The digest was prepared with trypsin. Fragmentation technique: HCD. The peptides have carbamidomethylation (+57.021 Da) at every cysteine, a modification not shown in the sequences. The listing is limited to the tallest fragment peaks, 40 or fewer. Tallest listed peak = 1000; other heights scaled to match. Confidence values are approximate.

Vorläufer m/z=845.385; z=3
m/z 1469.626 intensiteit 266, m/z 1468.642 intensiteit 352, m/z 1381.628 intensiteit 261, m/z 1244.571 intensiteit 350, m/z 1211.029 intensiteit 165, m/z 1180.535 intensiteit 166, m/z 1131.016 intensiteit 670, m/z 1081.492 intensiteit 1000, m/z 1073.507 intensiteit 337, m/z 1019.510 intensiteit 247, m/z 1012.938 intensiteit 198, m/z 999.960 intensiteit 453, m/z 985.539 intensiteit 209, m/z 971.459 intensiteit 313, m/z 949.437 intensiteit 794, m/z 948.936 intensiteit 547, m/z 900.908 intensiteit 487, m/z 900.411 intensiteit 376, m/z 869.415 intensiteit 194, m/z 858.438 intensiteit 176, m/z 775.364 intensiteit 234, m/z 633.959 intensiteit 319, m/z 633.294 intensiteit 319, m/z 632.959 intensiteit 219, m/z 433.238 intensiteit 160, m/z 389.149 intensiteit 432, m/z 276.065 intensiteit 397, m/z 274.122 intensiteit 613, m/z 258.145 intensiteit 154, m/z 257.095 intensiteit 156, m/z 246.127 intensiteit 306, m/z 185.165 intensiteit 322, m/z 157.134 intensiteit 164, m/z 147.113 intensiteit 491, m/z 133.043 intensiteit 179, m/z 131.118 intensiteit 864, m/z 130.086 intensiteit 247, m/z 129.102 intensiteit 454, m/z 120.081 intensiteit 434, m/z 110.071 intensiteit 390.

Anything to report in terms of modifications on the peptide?
No, none.

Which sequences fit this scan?
LCDFGSATTISHYPDYSWSAQK
Probability correct: 99%

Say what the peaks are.
147.113 [y1], 433.238 [y4], 869.415 [y7], 1081.492 [y9], 1244.571 [y10], 1381.628 [y11], 1468.642 [y12], 971.459 [y17^2], 999.960 [y18^2], 1073.507 [y19^2], 1131.016 [y20^2], 1211.029 [y21^2], 274.122 [b2], 389.149 [b3], 129.102 [y1-18], 130.086 [y1-17], 258.145 [y2-17], 246.127 [a2], 276.065 [internal-CD], 110.071 [immonium H], 120.081 [immonium F], 133.043 [immonium C(cam)]

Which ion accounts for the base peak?
The ion y9 gives the peak at m/z 1081.492; it corresponds to the last 9 residues (PDYSWSAQK), charge 1+.

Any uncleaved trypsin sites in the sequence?
No.

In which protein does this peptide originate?
Cyclin-G-associated kinase (Gak, Q99KY4, Mus musculus), residues 189 to 210.

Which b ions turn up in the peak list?
b2 and b3.